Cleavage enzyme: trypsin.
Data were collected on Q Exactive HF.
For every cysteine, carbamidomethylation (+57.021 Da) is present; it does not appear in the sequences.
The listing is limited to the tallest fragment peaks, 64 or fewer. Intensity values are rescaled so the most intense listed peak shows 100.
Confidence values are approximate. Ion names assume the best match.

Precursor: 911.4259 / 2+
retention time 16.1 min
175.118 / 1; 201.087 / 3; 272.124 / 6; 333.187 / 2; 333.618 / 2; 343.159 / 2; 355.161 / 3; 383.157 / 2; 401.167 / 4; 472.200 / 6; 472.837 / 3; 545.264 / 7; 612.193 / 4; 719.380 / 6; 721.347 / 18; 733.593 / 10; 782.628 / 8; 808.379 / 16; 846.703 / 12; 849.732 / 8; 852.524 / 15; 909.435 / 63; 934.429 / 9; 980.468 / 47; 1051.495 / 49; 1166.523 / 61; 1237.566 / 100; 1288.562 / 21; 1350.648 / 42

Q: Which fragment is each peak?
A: {"y1 +R": 175.118, "y7": 721.347, "y8 +S": 808.379, "y9 +T": 909.435, "y10 +A": 980.468, "y11 +A": 1051.495, "y12 +D": 1166.523, "y13 +A": 1237.566, "y14 +L": 1350.648, "b2 +AE": 201.087, "b3 +A": 272.124, "b4 +E": 401.167, "b5 +A": 472.200, "b4-H2O": 383.157}

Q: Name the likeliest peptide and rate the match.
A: AEAEALADAATSPSSTSSR
Confidence: 99%

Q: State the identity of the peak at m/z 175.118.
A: Ion: y1. m/z: 175.118. Corresponds to the last residue (R), charge 1+.

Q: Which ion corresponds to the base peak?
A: m/z 1237.566: y13, the last 13 residues (ADAATSPSSTSSR), charge 1+.